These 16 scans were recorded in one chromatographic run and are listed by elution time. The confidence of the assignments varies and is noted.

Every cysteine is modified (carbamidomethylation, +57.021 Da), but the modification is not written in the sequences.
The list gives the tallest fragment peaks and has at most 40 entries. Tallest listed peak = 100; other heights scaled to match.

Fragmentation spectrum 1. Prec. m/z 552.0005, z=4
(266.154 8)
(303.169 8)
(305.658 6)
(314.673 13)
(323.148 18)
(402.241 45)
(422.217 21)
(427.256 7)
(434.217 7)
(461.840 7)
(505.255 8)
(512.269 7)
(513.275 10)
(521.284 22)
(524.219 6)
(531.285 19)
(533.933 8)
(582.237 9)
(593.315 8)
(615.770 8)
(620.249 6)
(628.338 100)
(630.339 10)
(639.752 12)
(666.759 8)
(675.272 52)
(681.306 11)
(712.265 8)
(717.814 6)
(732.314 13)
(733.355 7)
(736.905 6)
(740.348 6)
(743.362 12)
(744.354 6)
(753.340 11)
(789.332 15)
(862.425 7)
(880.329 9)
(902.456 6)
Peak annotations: {"y5^2": 314.673, "b3": 323.148, "y3": 402.241, "b4": 422.217, "y4-H2O": 513.275, "b5": 521.284, "y4": 531.285, "b10^2": 582.237, "y5": 628.338, "b11^2": 639.752, "b12-NH3^2": 666.759, "b12^2": 675.272, "b6": 681.306, "y6": 743.362, "b14^2": 789.332}
Best hit: NHAVVCQGCHN[Deamidated]AIDPEVQR (leaning); or NHAVVCQ[Deamidated]GCHNAIDPEVQR (doubtful)
Same sequence; the site is what is uncertain.

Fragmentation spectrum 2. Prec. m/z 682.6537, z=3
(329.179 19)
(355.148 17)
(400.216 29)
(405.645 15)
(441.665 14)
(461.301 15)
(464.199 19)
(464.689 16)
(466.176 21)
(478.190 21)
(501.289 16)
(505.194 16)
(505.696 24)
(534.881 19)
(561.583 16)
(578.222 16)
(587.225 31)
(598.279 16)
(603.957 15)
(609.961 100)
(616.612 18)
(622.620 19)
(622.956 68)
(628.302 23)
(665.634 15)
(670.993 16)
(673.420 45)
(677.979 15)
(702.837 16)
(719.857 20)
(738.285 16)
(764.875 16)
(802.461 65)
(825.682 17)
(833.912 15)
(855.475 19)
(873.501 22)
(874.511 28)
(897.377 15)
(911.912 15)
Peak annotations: {"y3-NH3": 329.179, "b7^2": 466.176, "b10-H2O^2": 578.222, "b10^2": 587.225, "y17^3": 609.961, "y6": 673.420, "y7": 802.461, "y8": 873.501}
Best hit: W[Dioxidation]YHGHMSGGQAETLLQAK (doubtful)

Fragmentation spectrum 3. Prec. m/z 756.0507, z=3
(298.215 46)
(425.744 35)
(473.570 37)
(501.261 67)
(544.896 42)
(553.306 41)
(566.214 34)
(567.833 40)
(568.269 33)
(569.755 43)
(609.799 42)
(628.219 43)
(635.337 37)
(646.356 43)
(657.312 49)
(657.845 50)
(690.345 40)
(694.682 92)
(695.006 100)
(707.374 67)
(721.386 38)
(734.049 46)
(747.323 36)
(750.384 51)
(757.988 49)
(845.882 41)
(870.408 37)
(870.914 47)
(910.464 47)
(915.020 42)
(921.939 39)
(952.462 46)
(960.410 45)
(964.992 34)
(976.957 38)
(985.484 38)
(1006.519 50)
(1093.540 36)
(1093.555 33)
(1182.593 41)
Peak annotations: {"b3": 298.215, "y10^2": 609.799, "b6-H2O": 646.356, "b12^2": 657.845, "y6": 690.345, "y18^3": 694.682, "b13^2": 707.374, "p-NH3^3": 750.384, "y15^2": 870.408, "y15^2+i": 870.914, "y8": 952.462}
Best hit: ALLQTHDVVAHEVYSDEALR (tentative)

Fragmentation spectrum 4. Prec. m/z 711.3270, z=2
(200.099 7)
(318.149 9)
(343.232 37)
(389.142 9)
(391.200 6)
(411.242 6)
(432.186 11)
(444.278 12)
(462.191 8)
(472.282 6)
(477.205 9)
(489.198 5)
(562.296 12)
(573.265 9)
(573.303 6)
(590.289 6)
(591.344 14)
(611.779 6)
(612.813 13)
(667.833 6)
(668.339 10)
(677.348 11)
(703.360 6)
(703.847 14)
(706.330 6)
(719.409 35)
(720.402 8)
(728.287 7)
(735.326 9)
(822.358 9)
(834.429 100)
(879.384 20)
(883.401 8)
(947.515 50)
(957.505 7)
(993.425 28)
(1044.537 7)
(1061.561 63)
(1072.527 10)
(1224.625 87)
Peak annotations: {"y6": 735.326, "y7": 822.358, "y8": 879.384, "y9": 993.425}
Best hit: N[Deamidated]SLLNGSWGSEEK (tentative); or NSLLNGSWGSEEK isolated at M+1 (doubtful)
The 1 Da shift has two readings: isotope or deamidation.

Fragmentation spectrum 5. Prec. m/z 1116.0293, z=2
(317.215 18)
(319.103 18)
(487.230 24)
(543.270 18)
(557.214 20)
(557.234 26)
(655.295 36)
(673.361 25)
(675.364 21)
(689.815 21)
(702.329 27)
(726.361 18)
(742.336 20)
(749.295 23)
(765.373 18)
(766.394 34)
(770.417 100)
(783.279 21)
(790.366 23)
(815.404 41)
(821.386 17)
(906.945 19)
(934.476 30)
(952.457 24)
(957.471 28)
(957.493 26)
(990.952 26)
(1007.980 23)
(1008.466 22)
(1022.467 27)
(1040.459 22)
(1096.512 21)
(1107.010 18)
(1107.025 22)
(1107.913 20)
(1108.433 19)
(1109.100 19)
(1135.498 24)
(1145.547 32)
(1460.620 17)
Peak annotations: {"y3": 317.215, "b5": 487.230, "y5-H2O": 543.270, "b7": 702.329, "y14^2": 765.373, "y7": 790.366, "b8": 815.404, "b10": 957.493, "p-H2O^2": 1107.025, "y10": 1145.547}
Best hit: CAALASQIAAEQNLDNDEGLK (leaning)

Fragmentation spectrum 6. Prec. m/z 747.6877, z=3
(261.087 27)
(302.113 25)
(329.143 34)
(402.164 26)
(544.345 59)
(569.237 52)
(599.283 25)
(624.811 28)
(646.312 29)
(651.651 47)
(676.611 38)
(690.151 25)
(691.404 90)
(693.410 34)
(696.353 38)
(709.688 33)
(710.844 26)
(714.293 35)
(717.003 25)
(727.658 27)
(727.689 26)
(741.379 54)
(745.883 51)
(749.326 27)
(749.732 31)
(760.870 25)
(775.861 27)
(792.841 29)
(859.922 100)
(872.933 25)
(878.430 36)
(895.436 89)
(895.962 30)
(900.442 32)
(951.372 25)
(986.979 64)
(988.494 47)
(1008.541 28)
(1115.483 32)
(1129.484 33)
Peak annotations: {"y17^2": 986.979, "y9": 1129.484}
Best hit: HMQTAPLPVHFQMLCESSK (doubtful); or SYLLGNSSPRTQSPQNCSIM isolated at M+1 (doubtful)
More than one sequence is compatible with the scan.

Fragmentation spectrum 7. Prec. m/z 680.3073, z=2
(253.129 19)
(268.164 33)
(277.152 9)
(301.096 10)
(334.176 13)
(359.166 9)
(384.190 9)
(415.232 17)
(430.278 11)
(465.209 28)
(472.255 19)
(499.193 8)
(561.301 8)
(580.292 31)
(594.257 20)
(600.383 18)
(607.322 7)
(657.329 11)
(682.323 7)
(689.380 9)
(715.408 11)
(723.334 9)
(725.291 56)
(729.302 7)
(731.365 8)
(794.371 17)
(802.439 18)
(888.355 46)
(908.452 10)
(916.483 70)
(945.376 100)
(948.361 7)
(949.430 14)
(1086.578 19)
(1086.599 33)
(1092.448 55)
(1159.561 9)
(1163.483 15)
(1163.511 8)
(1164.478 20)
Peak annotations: {"b3": 268.164, "b4": 415.232, "y4": 465.209, "b5": 472.255, "y5": 594.257, "y6": 725.291, "y7": 888.355, "y8": 945.376, "y9": 1092.448, "y10": 1163.483, "y10+i": 1164.478}
Best hit: [Delta:H(2)C(2)]-IGAFGYMECSAK (fairly confident)
Calculated mass: 1358.5999 Da | Error: +0.1 ppm

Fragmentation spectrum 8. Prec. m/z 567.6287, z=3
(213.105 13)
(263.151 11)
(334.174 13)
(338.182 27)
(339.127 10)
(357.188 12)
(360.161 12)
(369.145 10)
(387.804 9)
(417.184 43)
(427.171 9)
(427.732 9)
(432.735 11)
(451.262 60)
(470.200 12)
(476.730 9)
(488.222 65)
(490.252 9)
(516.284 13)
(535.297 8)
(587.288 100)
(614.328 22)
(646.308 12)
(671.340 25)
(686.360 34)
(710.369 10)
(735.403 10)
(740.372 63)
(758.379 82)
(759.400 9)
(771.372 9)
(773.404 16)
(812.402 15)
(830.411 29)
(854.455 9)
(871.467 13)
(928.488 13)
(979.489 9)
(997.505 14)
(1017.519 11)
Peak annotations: {"internal LYG": 334.174, "b3": 338.182, "y3": 360.161, "y4": 417.184, "b4": 451.262, "y5": 488.222, "y6": 587.288, "b5": 614.328, "b6": 671.340, "y7": 686.360, "b7-H2O": 740.372, "b7": 758.379, "y8": 773.404, "y9-H2O": 812.402, "y9": 830.411, "b8": 871.467, "b9": 928.488, "b10-H2O": 997.505}
Best hit: HSILYGSLGSVVAGFGH (confident)
Elemental formula: C78H117N21O22 | Calculated mass: 1699.8682 Da | Error: -2.3 ppm

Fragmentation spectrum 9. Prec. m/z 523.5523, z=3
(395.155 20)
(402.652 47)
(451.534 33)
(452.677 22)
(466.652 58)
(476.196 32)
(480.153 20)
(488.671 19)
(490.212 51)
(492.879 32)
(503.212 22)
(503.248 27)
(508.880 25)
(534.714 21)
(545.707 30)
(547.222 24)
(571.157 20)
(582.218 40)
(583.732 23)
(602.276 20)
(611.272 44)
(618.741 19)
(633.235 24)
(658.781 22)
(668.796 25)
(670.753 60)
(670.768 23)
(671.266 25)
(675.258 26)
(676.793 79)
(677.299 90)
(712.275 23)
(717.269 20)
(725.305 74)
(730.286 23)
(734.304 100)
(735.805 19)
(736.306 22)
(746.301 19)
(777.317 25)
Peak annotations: none made
Best hit: none found

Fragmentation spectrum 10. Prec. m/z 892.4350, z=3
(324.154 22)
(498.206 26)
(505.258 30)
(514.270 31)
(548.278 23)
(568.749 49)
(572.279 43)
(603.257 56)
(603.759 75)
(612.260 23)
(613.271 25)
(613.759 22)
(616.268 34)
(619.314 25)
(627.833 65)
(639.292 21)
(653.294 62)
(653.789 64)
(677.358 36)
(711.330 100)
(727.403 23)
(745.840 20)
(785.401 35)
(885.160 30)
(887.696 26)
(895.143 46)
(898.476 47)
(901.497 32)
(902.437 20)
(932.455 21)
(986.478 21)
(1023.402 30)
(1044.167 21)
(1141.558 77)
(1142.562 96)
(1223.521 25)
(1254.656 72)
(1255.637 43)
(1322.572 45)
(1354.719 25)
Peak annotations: {"y8-H2O^2": 505.258, "y8^2": 514.270, "b9^2": 568.749, "b10-H2O^2": 603.257, "b10-NH3^2": 603.759, "b10^2": 612.260, "b5": 616.268, "y10-NH3^2": 619.314, "y10^2": 627.833, "b11-NH3^2": 653.294, "y11^2": 677.358, "b12^2": 711.330, "y6": 785.401, "y7": 898.476, "b8": 1023.402, "y9": 1141.558, "y9+i": 1142.562, "b10": 1223.521, "y10": 1254.656, "b11": 1322.572}
Best hit: RMPCAEDYLSVVLNQ[Deamidated]LCVLHEK (tentative); or RMPCAEDYLSVVLN[Deamidated]QLCVLHEK (tentative)
Same sequence; the site is what is uncertain.

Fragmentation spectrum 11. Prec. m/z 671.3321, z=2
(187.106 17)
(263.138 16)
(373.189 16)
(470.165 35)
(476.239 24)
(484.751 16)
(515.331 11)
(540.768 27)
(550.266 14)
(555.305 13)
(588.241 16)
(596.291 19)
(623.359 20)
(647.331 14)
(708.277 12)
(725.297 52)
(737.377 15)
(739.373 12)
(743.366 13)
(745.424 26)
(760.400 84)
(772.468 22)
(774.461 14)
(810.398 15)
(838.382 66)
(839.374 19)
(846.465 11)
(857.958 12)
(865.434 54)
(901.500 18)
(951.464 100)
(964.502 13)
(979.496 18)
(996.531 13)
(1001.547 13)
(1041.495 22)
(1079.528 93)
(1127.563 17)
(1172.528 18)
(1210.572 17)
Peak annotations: {"a2": 187.106, "y2": 263.138, "y3-H2O": 373.189, "b8^2": 476.239, "b5": 588.241, "b6-NH3": 708.277, "b6": 725.297, "b7": 838.382, "b8": 951.464, "y8-NH3": 979.496, "y8": 996.531, "b9": 1079.528, "y9": 1127.563, "b10": 1210.572}
Best hit: DVMQNHLLQML (confident)
Elemental formula: C57H96N16O17S2 | Calculated mass: 1340.6581 Da | Error: -6.3 ppm

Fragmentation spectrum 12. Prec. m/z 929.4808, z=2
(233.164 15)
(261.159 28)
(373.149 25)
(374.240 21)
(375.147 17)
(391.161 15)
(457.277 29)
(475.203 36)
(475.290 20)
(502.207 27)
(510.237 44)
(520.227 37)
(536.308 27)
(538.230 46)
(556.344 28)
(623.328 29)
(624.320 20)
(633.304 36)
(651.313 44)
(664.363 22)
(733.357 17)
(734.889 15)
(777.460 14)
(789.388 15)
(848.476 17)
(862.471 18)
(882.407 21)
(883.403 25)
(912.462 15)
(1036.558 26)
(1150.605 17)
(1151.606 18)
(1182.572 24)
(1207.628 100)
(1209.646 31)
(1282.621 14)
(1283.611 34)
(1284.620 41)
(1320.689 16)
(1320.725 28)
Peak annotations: {"a2": 233.164, "b2": 261.159, "b3": 374.240, "b4-H2O": 457.277, "b4": 475.290, "internal LNCN": 502.207, "b5-H2O": 556.344, "y11-NH3^2": 633.304, "y13-NH3^2": 733.357, "y14-H2O^2": 789.388, "y7": 882.407, "y7+i": 883.403, "y11": 1282.621}
Best hit: IFLTVTADLNCNLFSK isolated at M+2 (leaning)

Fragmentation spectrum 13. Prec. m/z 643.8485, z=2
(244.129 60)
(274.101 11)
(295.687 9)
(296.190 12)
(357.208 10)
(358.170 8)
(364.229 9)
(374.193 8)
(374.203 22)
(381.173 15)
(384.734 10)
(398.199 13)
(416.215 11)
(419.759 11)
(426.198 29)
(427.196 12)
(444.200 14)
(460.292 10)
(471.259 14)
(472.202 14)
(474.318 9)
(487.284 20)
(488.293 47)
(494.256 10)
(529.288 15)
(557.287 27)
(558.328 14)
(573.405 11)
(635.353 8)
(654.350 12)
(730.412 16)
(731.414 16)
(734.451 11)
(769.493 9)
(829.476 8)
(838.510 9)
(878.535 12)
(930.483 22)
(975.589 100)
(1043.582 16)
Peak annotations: {"y2": 244.129, "internal GDT": 274.101, "y3": 357.208, "internal PLY": 374.203, "a5": 416.215, "b5-H2O": 426.198, "b5": 444.200, "b6": 557.287, "b7": 654.350, "y6": 730.412, "b9": 930.483, "b10": 1043.582}
Best hit: AGDTVIPLYIPQ (leaning)

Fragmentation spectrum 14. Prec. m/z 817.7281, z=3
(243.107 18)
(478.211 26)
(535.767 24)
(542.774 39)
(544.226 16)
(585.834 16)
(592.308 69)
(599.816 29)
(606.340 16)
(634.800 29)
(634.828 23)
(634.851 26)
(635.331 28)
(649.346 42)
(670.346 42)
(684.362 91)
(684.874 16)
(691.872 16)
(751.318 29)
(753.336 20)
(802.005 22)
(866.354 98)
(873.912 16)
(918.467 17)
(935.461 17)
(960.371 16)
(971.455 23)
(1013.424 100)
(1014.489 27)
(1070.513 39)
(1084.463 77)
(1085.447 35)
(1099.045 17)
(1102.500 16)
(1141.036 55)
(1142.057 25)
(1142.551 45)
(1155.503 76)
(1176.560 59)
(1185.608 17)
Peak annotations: {"y4": 478.211, "b10^2": 535.767, "b11^2": 592.308, "y11^2": 634.800, "b13^2": 684.362, "y6": 751.318, "y7": 866.354, "b9": 971.455, "y8": 1013.424, "b10": 1070.513, "y9": 1084.463, "b20^2": 1102.500, "y20^2": 1141.036, "y10": 1155.503, "y21^2": 1176.560}
Best hit: VAN[Deamidated]GQYSHLVLLAAFDCIDDTK (fairly confident)
Elemental formula: C108H167N27O36S | Calculated mass: 2450.1788 Da | Error: -6.6 ppm

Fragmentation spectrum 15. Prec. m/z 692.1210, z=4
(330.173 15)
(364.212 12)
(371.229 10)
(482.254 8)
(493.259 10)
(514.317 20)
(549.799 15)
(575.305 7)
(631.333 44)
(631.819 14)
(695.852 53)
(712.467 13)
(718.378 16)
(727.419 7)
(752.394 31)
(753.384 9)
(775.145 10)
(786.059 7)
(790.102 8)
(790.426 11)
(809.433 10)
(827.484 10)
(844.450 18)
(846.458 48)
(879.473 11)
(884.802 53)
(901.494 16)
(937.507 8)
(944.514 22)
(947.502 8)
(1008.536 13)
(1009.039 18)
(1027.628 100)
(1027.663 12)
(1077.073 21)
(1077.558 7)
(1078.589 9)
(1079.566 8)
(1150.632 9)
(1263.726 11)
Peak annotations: none made
Best hit: unassigned

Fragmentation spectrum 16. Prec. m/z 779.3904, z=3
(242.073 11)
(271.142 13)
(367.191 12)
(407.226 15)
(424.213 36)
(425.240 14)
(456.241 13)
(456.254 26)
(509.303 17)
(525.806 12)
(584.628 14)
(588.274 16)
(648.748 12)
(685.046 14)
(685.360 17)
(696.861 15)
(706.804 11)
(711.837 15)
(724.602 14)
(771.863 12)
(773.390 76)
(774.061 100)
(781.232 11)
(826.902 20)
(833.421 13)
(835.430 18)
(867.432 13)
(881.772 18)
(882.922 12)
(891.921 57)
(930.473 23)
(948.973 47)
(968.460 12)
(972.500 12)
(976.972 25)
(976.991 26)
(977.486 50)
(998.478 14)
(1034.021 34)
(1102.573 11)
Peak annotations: {"b3": 271.142, "b4-NH3": 367.191, "b5-NH3": 424.213, "y4": 456.254, "b7": 685.360, "y12^2": 696.861, "p-H2O^3": 773.390, "y7": 835.430, "y15-H2O^2": 882.922, "y15^2": 891.921, "y17-NH3^2": 968.460, "y17^2": 976.991, "y17^2+i": 977.486}
Best hit: QAALGIMQMVEDTLIEHAHTK (leaning)

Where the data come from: Derived from Homo sapiens. Tissue ground under liquid nitrogen, lysed, TCA precipitated, trypsin digested; phosphopeptides enriched by IMAC; nanoElute reversed-phase gradient, timsTOF Pro in PASEF mode. Experimental condition: material: esophagogastric junction tissue. The peptides result from digestion with trypsin.